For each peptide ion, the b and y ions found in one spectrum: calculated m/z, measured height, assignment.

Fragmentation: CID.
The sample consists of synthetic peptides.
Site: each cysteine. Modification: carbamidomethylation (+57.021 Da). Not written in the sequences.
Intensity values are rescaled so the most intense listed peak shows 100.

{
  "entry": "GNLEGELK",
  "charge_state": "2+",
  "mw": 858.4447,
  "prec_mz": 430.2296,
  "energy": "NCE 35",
  "mz_array": [446.261, 575.304, 688.388, 172.072, 285.156, 414.198, 260.197, 344.697, 147.113, 389.239, 600.262, 713.346, 401.719, 471.220, 288.155],
  "intensity_array": [100, 89, 70, 41, 37, 24, 17, 15, 7, 6, 6, 5, 5, 1, 1],
  "annotation": ["y4", "y5", "y6", "b2", "b3", "b4", "y2", "y6++", "y1", "y3", "b6", "b7", "y7++", "b5", "y5++"]
}

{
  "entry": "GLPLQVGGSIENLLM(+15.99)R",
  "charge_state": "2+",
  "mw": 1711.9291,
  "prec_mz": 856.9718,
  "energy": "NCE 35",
  "mz_array": [771.919, 1105.567, 1204.635, 608.377, 791.408, 1048.546, 904.492, 662.365, 1332.694, 991.524, 1051.578, 435.238, 665.398, 666.851, 509.308, 922.536, 722.420, 1278.705, 1391.789, 809.452, 548.323, 1538.825, 322.154, 1165.621, 381.250, 1445.778, 828.461, 723.393, 1542.831, 268.166, 496.266, 553.287],
  "intensity_array": [100, 39, 17, 14, 12, 10, 8, 7, 6, 5, 4, 4, 3, 3, 3, 3, 3, 3, 3, 3, 2, 2, 2, 2, 1, 1, 1, 1, 1, 1, 1, 1],
  "annotation": ["y14++", "y10", "y11", "b6", "y6", "y9", "y7", "y5", "y12", "y8", "b11", "y3", "b7", "y12++", "b5", "b10", "b8", "b13", "b14", "b9", "y4", "b15", "y2", "b12", "b4", "y13", "y15++", "y13++", "y14", "b3", "y8++", "y10++"]
}

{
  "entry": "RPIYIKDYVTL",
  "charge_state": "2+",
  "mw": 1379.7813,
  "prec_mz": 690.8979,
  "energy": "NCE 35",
  "mz_array": [643.393, 886.515, 771.488, 574.827, 1148.646, 530.309, 625.351, 525.293, 367.245, 443.761, 1049.578, 233.150, 254.161, 738.403, 495.281, 1224.688, 332.218, 851.487, 1014.551, 610.308, 1127.635, 386.247, 612.847, 1249.694, 322.200, 564.321],
  "intensity_array": [100, 43, 40, 33, 28, 27, 26, 16, 15, 15, 14, 12, 7, 7, 5, 5, 3, 3, 2, 2, 2, 2, 1, 1, 1, 1],
  "annotation": ["b5", "b7", "b6", "b9++", "b9", "b4", "b10++", "b8++", "b3", "b7++", "b8", "y2", "b2", "y6", "y4", "y10", "y3", "y7", "y8", "y5", "y9", "b6++", "y10++", "b10", "b5++", "y9++"]
}